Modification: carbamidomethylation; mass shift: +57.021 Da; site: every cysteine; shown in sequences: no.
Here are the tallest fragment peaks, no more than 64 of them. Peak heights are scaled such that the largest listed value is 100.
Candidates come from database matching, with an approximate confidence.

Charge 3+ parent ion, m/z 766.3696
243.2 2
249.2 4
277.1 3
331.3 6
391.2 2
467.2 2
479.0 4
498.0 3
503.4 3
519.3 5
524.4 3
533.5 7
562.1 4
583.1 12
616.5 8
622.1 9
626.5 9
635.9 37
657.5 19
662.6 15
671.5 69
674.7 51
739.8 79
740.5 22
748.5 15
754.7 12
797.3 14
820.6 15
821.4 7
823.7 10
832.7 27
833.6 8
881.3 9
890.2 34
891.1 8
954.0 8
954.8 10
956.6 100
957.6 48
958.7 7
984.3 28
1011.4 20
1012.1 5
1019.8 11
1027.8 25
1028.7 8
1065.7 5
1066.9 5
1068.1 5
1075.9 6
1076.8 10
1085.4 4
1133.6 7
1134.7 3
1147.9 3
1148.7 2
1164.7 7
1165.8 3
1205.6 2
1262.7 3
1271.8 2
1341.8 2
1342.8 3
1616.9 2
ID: FENKDAN[+0.9840]GQQHAPGWGLDALK (very likely, 95%)
PTMs: deamidation on N7
Error: -0.1 ppm
Intensity explained: 77%
Bonds covered: 12 of 20
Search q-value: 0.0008
From protein: Uncharacterized protein (NWMN_0347, A0A0H3K6W6)
Location: 145-165
Species: Staphylococcus aureus
Observed mass: 2296.087 Da
Residues the ladder does not order: F1-E2, D5-A6, G8-Q9, P13-G14, W15-D18, L20-K21
Fragment annotation:
331.3 → y3
956.6 → y9
479.0 → y9^2
1027.8 → y10
1164.7 → y11
583.1 → y11^2
739.8 → y14^2
797.3 → y15^2
890.2 → y17^2
1011.4 → y19^2
674.7 → y19^3
277.1 → b2
391.2 → b3
519.3 → b4
820.6 → b7
503.4 → b9^2
1133.6 → b10
635.9 → b11^2
1341.8 → b12
671.5 → b12^2
748.5 → b14^2
984.3 → b18^2
1019.8 → b19^2
823.7 → y16-H2O^2
881.3 → y17-H2O^2
662.6 → b12-H2O^2
249.2 → a2
832.7 → y16^2 or b15-H2O^2
821.4 → b7+i
957.6 → y9+i
1028.7 → y10+i
1134.7 → b10+i
1165.8 → y11+i

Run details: The specimen is from Staphylococcus aureus subsp. aureus str. Newman. Experimental condition: strain: Newman; material: cells; medium: chemically defined medium without methionine; treatment: methionine addition after methionine deprivation; dose: 10 mM methionine. Digestion enzyme: trypsin. Expect fragment mass errors of up to 0.5 m/z.